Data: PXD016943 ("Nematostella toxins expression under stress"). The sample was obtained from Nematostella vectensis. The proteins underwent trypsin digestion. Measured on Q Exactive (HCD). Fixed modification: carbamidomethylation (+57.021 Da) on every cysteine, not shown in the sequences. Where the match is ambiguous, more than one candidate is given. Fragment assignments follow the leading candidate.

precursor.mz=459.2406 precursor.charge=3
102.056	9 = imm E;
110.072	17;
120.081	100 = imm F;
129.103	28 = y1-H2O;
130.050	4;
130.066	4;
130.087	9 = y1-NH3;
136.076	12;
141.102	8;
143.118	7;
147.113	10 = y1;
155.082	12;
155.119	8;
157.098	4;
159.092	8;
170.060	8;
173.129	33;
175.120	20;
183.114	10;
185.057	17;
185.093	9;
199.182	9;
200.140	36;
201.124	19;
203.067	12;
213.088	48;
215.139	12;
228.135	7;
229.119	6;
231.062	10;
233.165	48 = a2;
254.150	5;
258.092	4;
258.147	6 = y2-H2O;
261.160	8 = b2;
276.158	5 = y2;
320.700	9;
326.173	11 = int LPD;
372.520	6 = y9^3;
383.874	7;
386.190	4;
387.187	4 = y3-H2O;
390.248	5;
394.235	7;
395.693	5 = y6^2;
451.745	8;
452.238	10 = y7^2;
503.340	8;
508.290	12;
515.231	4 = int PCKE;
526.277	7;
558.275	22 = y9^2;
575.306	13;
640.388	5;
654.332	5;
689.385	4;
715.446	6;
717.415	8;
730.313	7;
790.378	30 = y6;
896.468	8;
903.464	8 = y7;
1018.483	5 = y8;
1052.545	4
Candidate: FLPDLPCKEEK
Confidence: firm
Modifications: only the fixed ones
Elemental formula: C62H98N14O19S
Monoisotopic mass: 1374.6853 Da
Error: +10.6 ppm
Matched intensity: 41%
Backbone bonds with an ion: 6 of 10
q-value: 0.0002
Order taken from the database: F1-L2, P6-E9